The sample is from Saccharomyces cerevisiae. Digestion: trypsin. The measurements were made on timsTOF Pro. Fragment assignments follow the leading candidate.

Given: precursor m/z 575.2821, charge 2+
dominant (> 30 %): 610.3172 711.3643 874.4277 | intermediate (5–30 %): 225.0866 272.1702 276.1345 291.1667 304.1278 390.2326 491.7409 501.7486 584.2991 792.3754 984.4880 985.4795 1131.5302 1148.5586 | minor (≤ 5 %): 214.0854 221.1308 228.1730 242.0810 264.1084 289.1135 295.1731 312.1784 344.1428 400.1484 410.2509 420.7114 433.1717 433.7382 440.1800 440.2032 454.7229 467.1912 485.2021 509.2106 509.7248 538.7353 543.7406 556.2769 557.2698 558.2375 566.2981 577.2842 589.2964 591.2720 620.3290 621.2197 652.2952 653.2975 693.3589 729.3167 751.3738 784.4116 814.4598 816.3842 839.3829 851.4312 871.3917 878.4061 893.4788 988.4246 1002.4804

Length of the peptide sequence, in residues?
Residue count: 10.

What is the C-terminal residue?
Lysine (K)

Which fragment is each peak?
{"276.1345": "b2", "291.1667": "y3", "390.2326": "y4", "485.2021": "int(YTGY)", "501.7486": "y9^2", "610.3172": "y6", "693.3589": "y7-H2O", "711.3643": "y7", "874.4277": "y8", "984.4880": "y9-H2O", "1002.4804": "y9"}

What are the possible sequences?
FQYTGYVGSK (confident)